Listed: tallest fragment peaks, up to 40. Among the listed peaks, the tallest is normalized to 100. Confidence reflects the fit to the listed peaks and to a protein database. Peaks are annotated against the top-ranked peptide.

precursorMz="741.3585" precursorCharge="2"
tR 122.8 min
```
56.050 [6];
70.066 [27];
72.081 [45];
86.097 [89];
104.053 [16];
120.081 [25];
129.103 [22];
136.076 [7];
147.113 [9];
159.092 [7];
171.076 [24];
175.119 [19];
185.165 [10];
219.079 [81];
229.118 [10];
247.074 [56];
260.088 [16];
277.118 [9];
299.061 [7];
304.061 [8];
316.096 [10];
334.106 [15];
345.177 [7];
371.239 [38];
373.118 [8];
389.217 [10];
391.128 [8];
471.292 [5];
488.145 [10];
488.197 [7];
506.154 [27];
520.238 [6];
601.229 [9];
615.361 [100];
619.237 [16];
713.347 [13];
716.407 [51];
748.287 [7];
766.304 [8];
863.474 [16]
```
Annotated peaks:
- y1 +R, 175.119
- y3 +PV, 371.239
- y5 +PF, 615.361
- y6 +T, 716.407
- y7 +F, 863.474
- b2 +DM, 247.074
- b3 +S, 334.106
- b4 +G, 391.128
- b5 +D, 506.154
- b6 +L, 619.237
- b7 +F, 766.304
- b3-H2O, 316.096
- b4-H2O, 373.118
- b5-H2O, 488.145
- b6-H2O, 601.229
- a2, 219.079
- internal DL, 229.118
- internal SGD, 260.088
- imm. P, 70.066
- imm. V, 72.081
- imm. L/I, 86.097
- imm. M, 104.053
- imm. F, 120.081
Candidates:
#1 DMSGDLFTPFPVR (prob. 0.99)
Share of listed intensity explained: 81% | Protein: Alpha-1,3-mannosyltransferase (CNAG_06016, J9VXW1) | Protein's organism: Cryptococcus neoformans | Measured neutral mass: 1480.702 Da | Order not fixed by the main ion series: D1-M2, P9-F10, P11-V12

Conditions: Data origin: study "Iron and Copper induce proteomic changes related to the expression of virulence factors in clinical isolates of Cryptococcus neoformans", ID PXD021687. Organism: Cryptococcus neoformans VNI. The sample: strain: clinical isolate 2807 (VNI); material: cytoplasmic protein extract of yeast cells; medium: minimal medium. Proteins were cut into peptides with trypsin. What were the spectra measured on? Q Exactive HF.